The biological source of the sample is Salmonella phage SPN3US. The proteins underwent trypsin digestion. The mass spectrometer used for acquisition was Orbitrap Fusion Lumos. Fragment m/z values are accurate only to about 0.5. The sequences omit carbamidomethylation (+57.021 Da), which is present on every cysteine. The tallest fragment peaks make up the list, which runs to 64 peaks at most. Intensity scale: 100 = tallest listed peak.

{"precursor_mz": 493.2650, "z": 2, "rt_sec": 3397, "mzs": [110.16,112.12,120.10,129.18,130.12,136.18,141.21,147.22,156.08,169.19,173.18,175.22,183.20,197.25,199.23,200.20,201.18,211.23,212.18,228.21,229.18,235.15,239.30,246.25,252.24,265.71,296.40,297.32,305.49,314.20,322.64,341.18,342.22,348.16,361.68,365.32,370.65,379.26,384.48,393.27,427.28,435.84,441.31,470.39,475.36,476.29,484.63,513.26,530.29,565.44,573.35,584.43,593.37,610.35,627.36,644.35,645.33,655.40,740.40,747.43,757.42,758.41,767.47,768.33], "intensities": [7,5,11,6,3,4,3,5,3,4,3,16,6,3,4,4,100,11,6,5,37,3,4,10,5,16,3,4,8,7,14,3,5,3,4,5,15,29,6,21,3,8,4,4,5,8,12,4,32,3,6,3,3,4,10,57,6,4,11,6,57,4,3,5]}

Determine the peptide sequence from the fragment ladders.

Charge 2+ and m/z 493.2650 put the neutral mass of the precursor at 984.515 Da.

y ladder, read from the C-terminal end, beginning with water plus a proton (19.018):
y1 175.22: +156.20 = R
y2 246.25: +71.03 = A
y3 393.27: +147.02 = F
y4 530.29: +137.02 = H
y5 644.35: +114.06 = N
y6 757.42: +113.07 = L/I
Between the last y ion and the whole peptide (MH+): 228.10 = possibly D + L/I, or E + V, or M + P, or N + N (order not shown)

b series | from N-terminus | start H+ (1.007):
b2 229.18: +228.17 = possibly D + L/I, or E + V, or M + P, or N + N (order not shown)
b3 342.22: +113.04 = L/I
b5 593.37: +251.15 = possibly H + N (order not shown)
b6 740.40: +147.03 = F
Difference between MH+ less water and the last b ion: 227.11 = possibly A + R, or K/Q + V, or L/I + N (order not shown)

So far the sequence reads {228.17}LNHFAR, with masses in place of the unread parts. Leu and Ile weigh the same, so both are written L.

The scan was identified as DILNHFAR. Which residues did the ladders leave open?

228.17 Da is DI, whose residues add up to 228.111.
Peptide mass: 984.514 Da (calculated).

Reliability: 99%
Fragment matches: 110.16 is Imm-H | 120.10 is Imm-F | 175.22 is y1 | 201.18 is a2 | 211.23 is b2-H2O | 228.21 is y2-H2O | 229.18 is b2 | 246.25 is y2 | 265.71 is y4²⁺ | 314.20 is a3 | 322.64 is y5²⁺ | 342.22 is b3 | 379.26 is y6²⁺ | 393.27 is y3 | 484.63 is prec-H2O²⁺ | 513.26 is y4-NH3 | 530.29 is y4 | 593.37 is b5 | 627.36 is y5-NH3 | 644.35 is y5 | 645.33 is y5 iso1 | 740.40 is b6 | 757.42 is y6 | 758.41 is y6 iso1